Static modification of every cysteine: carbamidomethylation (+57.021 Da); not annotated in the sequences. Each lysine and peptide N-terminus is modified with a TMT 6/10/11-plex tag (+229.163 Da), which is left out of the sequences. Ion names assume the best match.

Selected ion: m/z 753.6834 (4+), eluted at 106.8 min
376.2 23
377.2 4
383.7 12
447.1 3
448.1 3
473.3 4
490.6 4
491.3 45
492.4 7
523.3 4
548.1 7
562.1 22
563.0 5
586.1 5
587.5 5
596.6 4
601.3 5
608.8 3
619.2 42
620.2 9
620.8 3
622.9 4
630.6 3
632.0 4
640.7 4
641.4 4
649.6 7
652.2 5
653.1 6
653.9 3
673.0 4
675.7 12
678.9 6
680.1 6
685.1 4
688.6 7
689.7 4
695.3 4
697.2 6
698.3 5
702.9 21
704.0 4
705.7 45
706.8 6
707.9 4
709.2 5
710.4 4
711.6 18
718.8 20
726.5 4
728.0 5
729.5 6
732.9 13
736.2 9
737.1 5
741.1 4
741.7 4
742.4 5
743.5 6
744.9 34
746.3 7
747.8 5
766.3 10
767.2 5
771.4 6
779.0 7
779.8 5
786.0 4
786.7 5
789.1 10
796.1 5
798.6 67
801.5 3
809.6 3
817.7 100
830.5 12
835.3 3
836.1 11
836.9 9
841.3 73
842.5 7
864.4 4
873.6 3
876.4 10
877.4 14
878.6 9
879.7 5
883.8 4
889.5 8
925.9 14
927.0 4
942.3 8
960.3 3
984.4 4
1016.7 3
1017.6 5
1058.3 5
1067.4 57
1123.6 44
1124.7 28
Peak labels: 376.2 (y(1)) | 383.7 (y(5)^2) | 491.3 (y(2)) | 492.4 (y(2) M+1) | 562.1 (y(3)) | 563.0 (y(3) M+1) | 619.2 (y(4)) | 620.2 (y(4) M+1) | 702.9 (b(10)^2) | 736.2 (y(12)^2) | 766.3 (y(5)) | 767.2 (y(5) M+1) | 817.7 (y(20)^3) | 877.4 (b(13)^2) | 925.9 (b(14)^2) | 1067.4 (b(17)^2) | 1123.6 (b(18)^2)
Best candidate: FALNYLQLLVHPNPPSVLFGADK
Probability: 99%
Other candidates: none
Molecular formula: C138[13C]8H225N31[15N]2O35; Calculated monoisotopic mass: 3010.7050 Da; Intensity explained: 39%; Backbone bonds with an ion: 11 of 22; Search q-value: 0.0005; From protein: Symplekin (Sympk, Q80X82); Residues: 752-774; Organism: Mus musculus; Observed mass: 3010.704 Da; Order not shown by the fragments: F1-L3, N4-V10, P12-N13, P15-V17

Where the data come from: The biological material was derived from Mus musculus. Digestion: trypsin. Note that fragmentation was by CID. Low-resolution MS/MS; allow 0.5 m/z on fragment masses.